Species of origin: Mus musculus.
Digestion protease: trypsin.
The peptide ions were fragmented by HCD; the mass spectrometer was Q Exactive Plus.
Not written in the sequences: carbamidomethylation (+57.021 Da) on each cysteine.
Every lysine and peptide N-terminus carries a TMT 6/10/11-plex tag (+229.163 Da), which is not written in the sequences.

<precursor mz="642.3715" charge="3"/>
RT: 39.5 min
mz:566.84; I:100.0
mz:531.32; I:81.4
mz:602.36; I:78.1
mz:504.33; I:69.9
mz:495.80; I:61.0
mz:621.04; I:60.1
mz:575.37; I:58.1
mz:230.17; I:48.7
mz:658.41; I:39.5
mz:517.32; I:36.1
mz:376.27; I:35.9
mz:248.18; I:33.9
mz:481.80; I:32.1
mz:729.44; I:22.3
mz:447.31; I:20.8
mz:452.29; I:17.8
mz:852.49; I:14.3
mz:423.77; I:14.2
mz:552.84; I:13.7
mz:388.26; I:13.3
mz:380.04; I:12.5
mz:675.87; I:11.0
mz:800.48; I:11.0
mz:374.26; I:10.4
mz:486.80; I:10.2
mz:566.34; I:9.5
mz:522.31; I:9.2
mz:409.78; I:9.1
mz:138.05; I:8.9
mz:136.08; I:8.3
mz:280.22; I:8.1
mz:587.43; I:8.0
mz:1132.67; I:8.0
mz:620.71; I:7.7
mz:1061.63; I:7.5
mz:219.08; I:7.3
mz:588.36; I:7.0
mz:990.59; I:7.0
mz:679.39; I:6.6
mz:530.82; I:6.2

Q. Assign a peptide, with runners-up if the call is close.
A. KSTAGSAAAM(ox)AGAK (prob. 99%)

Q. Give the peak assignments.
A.
internal AM(ox) 219.08
tag ion 230.17
y1 376.27
b3++ 388.26
b4++ 423.77
y2 447.31
b5++ 452.29
b6-H2O++ 486.80
b6++ 495.80
y3 504.33
b7-H2O++ 522.31
b7++ 531.32
b8++ 566.84
y4 575.37
b1 587.43
b9++ 602.36
p-CH4SO+++ 621.04
y5-CH4SO 658.41
b10++ 675.87
y6-CH4SO 729.44
y7-CH4SO 800.48
b6 990.59
b7 1061.63
b8 1132.67

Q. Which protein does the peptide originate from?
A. Chromatin-remodeling ATPase INO80 (Ino80, Q6ZPV2), residues 1454 to 1467.

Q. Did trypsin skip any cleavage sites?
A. 1 left uncut: after K1.

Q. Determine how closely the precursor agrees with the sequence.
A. Theory gives m/z 642.3746; the error is then -4.9 ppm.